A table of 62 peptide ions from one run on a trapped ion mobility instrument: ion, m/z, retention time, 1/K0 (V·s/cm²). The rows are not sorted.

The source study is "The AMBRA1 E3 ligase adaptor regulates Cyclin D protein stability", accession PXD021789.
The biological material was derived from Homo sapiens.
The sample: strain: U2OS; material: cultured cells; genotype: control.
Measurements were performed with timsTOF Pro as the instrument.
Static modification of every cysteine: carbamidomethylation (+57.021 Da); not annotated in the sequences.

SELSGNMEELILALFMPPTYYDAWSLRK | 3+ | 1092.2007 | 46.9 min | 1.092
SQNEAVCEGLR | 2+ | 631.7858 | 8.2 min | 0.939
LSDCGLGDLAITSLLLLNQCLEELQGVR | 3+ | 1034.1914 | 47.0 min | 1.066
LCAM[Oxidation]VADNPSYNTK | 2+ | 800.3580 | 11.1 min | 1.032
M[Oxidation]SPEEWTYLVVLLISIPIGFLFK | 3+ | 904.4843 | 47.5 min | 1.111
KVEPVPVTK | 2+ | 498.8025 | 5.7 min | 0.854
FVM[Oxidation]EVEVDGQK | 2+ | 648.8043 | 12.4 min | 0.955
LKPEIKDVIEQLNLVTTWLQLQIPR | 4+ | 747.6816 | 44.8 min | 0.943
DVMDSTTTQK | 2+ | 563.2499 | 4.0 min | 0.871
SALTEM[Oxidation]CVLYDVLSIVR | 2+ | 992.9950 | 39.8 min | 1.183
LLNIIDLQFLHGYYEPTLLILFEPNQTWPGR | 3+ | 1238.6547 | 45.2 min | 1.155
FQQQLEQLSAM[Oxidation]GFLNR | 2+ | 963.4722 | 24.4 min | 1.133
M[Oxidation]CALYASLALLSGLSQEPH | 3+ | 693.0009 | 35.9 min | 1.007
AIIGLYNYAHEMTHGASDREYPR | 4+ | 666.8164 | 20.8 min | 0.938
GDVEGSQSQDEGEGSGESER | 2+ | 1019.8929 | 3.8 min | 1.100
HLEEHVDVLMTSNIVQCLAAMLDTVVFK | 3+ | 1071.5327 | 47.0 min | 1.164
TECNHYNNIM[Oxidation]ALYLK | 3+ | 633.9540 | 18.3 min | 0.858
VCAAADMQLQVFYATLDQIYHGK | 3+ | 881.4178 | 36.8 min | 1.082
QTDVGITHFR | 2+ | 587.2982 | 11.4 min | 0.938
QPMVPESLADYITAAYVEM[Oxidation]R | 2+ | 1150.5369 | 34.5 min | 1.263
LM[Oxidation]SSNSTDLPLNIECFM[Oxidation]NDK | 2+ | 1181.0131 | 25.2 min | 1.252
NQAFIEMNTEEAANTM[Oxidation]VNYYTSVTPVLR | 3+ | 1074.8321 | 28.6 min | 1.102
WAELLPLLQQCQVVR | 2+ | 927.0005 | 32.2 min | 1.129
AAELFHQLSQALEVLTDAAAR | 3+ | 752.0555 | 40.7 min | 1.002
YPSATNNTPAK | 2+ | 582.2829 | 5.1 min | 0.883
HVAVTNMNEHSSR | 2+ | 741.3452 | 1.4 min | 1.044
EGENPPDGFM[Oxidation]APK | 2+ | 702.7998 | 12.3 min | 0.981
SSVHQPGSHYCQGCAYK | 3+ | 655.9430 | 5.5 min | 0.863
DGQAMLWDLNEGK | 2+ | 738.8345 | 22.4 min | 1.013
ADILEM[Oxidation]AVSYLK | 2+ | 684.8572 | 20.5 min | 0.988
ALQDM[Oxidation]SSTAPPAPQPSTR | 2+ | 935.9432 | 10.5 min | 1.136
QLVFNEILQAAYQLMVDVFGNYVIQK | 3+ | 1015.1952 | 47.3 min | 1.207
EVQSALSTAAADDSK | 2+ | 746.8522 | 10.7 min | 1.014
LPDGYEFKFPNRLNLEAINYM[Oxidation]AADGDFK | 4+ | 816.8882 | 29.3 min | 0.940
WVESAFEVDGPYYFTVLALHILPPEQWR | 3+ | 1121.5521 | 45.3 min | 1.088
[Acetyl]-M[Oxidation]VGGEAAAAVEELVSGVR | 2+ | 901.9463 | 37.6 min | 1.190
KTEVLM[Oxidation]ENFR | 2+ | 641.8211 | 10.9 min | 0.966
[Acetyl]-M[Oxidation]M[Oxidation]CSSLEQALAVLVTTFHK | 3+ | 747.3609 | 42.9 min | 0.993
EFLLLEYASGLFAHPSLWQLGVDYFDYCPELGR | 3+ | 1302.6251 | 46.9 min | 1.205
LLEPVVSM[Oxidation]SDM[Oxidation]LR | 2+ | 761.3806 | 19.1 min | 1.066
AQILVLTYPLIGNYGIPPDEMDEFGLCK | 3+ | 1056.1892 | 38.9 min | 1.087
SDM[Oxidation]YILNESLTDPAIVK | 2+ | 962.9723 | 24.4 min | 1.173
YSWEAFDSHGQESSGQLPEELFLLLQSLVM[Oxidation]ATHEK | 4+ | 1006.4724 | 46.9 min | 1.130
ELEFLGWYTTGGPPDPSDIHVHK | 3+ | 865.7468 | 27.6 min | 1.056
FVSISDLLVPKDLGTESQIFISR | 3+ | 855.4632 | 35.4 min | 0.987
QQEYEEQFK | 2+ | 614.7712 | 8.8 min | 0.948
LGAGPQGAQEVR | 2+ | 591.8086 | 7.5 min | 0.918
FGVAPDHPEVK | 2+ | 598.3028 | 10.9 min | 0.907
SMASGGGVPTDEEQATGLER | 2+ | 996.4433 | 14.6 min | 1.141
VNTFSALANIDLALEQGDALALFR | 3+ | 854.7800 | 43.0 min | 0.989
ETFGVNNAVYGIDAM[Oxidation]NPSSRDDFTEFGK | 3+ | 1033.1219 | 24.6 min | 1.058
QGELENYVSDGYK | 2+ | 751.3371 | 16.2 min | 1.021
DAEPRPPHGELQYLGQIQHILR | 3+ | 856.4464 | 25.0 min | 1.099
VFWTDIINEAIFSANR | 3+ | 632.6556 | 39.2 min | 0.909
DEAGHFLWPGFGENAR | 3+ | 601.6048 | 24.7 min | 0.867
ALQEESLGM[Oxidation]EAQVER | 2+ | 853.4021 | 13.9 min | 1.075
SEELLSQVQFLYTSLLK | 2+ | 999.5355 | 40.0 min | 1.205
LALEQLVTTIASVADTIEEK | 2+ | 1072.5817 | 46.9 min | 1.210
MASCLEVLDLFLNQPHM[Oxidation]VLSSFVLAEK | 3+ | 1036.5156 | 42.5 min | 1.066
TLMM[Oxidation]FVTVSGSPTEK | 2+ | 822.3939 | 22.6 min | 1.062
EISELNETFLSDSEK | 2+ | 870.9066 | 21.3 min | 1.104
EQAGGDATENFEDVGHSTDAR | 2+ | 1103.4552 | 12.3 min | 1.202